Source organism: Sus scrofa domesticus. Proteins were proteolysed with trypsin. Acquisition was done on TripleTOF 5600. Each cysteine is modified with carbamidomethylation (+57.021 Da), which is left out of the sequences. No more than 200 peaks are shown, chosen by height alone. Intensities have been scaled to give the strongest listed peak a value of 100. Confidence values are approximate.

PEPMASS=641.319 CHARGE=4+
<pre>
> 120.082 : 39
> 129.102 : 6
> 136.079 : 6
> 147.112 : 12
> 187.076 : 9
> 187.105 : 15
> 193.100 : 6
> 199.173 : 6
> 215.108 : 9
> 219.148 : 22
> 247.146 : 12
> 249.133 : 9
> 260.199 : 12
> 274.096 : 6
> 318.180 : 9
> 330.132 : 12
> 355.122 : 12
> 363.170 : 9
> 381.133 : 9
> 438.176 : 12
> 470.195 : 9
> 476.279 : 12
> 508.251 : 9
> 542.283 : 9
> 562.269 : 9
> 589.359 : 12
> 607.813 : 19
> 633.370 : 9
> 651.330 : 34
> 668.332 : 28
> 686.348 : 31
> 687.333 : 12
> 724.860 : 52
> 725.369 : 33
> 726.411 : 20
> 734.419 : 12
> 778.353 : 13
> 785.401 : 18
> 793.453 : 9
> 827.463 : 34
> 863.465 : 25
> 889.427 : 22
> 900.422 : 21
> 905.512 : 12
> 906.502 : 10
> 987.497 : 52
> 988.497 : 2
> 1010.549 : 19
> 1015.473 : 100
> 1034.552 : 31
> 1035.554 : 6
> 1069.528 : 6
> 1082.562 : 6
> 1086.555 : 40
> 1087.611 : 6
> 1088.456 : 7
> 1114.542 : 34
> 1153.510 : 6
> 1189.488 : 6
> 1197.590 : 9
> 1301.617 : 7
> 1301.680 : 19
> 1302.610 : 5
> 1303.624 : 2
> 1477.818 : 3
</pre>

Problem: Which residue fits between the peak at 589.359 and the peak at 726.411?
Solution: Here the gap is 137.052, a match for histidine (H) with its residue mass of 137.059.

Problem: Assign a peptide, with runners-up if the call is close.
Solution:
- KVNAEGSVDDVFSQVCTHLDTLK	99%

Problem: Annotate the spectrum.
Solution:
120.082: imm F
129.102: y1-18
147.112: y1
219.148: int. VF-28
247.146: int. VF
260.199: y2
330.132: int. VDD
476.279: y4
542.283: b5
589.359: y5
607.813: y10(2+)
651.330: y11(2+)
668.332: b7-18
686.348: b7
724.860: y12(2+)
726.411: y6
785.401: b8
827.463: y7
889.427: y15(2+)
987.497: y8
988.497: y8 iso1
1015.473: b10
1069.528: y9-17
1086.555: y9
1114.542: b11
1197.590: y10-17

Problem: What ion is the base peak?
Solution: m/z 1015.473: b10, the first 10 residues (KVNAEGSVDD), charge 1+.